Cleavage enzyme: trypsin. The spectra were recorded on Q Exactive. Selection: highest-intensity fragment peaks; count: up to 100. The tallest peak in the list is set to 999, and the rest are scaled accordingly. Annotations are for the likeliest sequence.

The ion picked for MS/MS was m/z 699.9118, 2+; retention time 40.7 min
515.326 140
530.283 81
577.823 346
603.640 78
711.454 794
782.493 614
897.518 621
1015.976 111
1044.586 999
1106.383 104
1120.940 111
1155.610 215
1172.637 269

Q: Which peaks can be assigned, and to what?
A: 515.326 = y4, 711.454 = y6 +PV, 782.493 = y7 +A, 897.518 = y8 +D, 1044.586 = y9 +F, 1172.637 = y10 +Q, 1155.610 = y10-NH3, 577.823 = y10-H2O²⁺

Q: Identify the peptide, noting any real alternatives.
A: ILQFDAPVLINR
Estimated confidence: very strong

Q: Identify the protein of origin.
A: Lipoxygenase 2, chloroplastic (LOX2, P38418), residues 378 to 389; the same sequence is also encoded elsewhere (other genes: 4).

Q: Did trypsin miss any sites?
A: Zero missed sites.

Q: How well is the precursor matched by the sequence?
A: With a calculated m/z of 699.9088, the error comes to +4.3 ppm.